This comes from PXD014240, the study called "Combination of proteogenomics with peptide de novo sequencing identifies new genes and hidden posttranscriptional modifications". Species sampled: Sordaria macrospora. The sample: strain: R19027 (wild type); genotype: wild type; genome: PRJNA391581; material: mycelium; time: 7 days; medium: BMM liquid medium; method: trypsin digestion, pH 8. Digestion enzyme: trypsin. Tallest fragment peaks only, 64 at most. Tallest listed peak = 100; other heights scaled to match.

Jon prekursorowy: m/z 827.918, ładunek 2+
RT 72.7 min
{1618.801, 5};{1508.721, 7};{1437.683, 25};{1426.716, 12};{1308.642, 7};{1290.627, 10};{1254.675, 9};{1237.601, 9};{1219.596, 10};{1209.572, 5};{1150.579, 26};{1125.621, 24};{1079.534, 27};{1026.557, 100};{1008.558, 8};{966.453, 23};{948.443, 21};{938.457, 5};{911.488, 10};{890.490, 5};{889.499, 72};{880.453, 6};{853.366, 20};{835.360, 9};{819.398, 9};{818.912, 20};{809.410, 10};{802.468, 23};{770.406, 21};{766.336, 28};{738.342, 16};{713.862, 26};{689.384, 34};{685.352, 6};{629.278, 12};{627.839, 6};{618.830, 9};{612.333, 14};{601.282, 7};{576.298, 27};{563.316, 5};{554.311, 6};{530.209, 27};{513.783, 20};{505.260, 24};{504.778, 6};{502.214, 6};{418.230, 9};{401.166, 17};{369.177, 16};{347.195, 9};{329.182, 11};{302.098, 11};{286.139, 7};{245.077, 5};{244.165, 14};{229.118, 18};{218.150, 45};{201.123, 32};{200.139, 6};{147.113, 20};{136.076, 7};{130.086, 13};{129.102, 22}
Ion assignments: 147.113 y1, 218.150 y2, 347.195 y3, 418.230 y4, 505.260 y5, 576.298 y6, 689.384 y7, 802.468 y8, 889.499 y9, 1026.557 y10, 513.783 y10 2+, 1125.621 y11, 563.316 y11 2+, 1254.675 y12, 627.839 y12 2+, 685.352 y13 2+, 1426.716 y14, 713.862 y14 2+, 770.406 y15 2+, 229.118 b2, 286.139 b3, 401.166 b4, 530.209 b5, 629.278 b6, 766.336 b7, 853.366 b8, 966.453 b9, 1079.534 b10, 1150.579 b11, 1237.601 b12, 1308.642 b13, 1437.683 b14, 1508.721 b15, 129.102 y1-H2O, 130.086 y1-NH3, 200.139 y2-H2O, 329.182 y3-H2O, 504.778 y10-H2O 2+, 554.311 y11-H2O 2+, 618.830 y12-H2O 2+, 835.360 b8-H2O, 948.443 b9-H2O, 1219.596 b12-H2O, 1290.627 b13-H2O, 201.123 a2, 502.214 a5, 601.282 a6, 738.342 a7, 938.457 a9, 818.912 p-H2O 2+, 819.398 p-NH3 2+, 245.077 DE internal, 302.098 GDE internal
Interpretation: DLGDEVHSILASAEAK
Estimated probability: 0.99
Modifications: none
Calculated monoisotopic mass: 1653.8210 Da
Explained intensity: 91%
Taxon: Sordaria macrospora
Residues whose order the peaks leave open: none